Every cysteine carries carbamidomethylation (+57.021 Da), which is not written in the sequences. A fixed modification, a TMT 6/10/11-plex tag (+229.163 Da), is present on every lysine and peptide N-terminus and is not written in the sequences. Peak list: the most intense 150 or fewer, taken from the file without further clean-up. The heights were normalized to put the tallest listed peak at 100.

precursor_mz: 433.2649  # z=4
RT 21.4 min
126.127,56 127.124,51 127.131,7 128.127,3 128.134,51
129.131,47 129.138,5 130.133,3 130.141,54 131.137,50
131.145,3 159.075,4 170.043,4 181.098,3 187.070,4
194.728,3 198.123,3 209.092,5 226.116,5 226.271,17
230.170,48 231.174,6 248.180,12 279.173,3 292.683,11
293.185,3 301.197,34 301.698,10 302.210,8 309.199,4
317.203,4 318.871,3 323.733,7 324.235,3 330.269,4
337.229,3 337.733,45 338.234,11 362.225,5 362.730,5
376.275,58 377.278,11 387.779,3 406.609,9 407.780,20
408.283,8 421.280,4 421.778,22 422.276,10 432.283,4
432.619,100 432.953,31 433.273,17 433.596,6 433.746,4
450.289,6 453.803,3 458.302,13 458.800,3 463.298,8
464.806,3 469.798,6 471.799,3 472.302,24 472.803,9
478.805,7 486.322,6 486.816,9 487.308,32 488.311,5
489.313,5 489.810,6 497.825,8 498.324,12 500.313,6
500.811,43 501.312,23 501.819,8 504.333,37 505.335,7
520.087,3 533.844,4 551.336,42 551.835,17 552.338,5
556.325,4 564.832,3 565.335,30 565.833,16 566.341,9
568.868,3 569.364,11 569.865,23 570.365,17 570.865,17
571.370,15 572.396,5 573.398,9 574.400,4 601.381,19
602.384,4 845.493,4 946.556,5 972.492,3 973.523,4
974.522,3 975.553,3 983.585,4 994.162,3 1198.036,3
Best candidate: SKPATGEPQK
Match confidence: 0.99
Next best: none found
Chemical formula: C68[13C]12H135N16[15N]3O22
Theoretical neutral mass: 1729.0343 Da
Precursor mass error: -2.2 ppm
Bond coverage: 8 of 9
Neutral mass: 1729.030 Da
Annotation: 126.127 -> tag reporter, 127.124 -> tag reporter, 127.131 -> tag reporter, 128.127 -> tag reporter, 128.134 -> tag reporter, 129.131 -> tag reporter, 129.138 -> tag reporter, 130.133 -> tag reporter, 130.141 -> tag reporter, 131.137 -> tag reporter, 131.145 -> tag reporter, 159.075 -> int. TG, 187.070 -> int. GE, 198.123 -> int. PQ-CO, 226.116 -> int. PQ, 230.170 -> cleaved tag, 231.174 -> cleaved tag+i, 292.683 -> y3-NH3²⁺, 293.185 -> y3-NH3²⁺+i, 301.197 -> y3²⁺, 301.698 -> y3²⁺+i, 317.203 -> b1, 337.733 -> b2²⁺, 338.234 -> b2²⁺+i, 376.275 -> y1, 377.278 -> y1+i, 421.778 -> b4²⁺, 422.276 -> b4²⁺+i, 463.298 -> b5-H2O²⁺, 472.302 -> b5²⁺, 472.803 -> b5²⁺+i, 486.322 -> y2-H2O, 487.308 -> y2-NH3, 488.311 -> y2-NH3+i, 500.811 -> b6²⁺, 501.312 -> b6²⁺+i, 504.333 -> y2, 505.335 -> y2+i, 556.325 -> b7-H2O²⁺, 565.335 -> b7²⁺, 565.833 -> b7²⁺+i, 601.381 -> y3, 602.384 -> y3+i, 983.585 -> b6-NH3

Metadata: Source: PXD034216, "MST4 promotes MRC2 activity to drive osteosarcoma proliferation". Source organism: Homo sapiens. The protease here was trypsin. Mass spectrometer Orbitrap Fusion, fragmentation HCD.